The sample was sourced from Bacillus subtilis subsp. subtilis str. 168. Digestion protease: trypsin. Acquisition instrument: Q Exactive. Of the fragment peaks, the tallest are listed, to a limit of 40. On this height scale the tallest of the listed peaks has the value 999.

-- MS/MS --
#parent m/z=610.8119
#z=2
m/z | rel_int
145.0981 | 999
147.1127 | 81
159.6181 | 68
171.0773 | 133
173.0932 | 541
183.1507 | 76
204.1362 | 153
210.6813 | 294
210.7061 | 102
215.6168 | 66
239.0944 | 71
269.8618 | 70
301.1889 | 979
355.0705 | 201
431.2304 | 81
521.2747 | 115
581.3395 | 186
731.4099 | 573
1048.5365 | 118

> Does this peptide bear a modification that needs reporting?
No reportable modification.

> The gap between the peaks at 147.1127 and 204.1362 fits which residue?
The peaks are 57.0235 apart, matching glycine (G) with residue mass 57.0215.

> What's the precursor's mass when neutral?
The expression (m/z − 1.00728) × 2 evaluates to 1219.609 Da.

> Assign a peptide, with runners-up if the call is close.
TASTEPLGYPGK
Certainty: secure, 99%
Also possible: none found

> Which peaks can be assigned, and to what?
145.0981 a(2)
301.1889 y(3)
731.4099 y(7)
173.0932 b(2)
204.1362 y(2)
1048.5365 y(10)
521.2747 y(5)
431.2304 PLGY internal
147.1127 y(1)

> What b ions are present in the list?
b2.

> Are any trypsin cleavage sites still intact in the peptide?
No, none.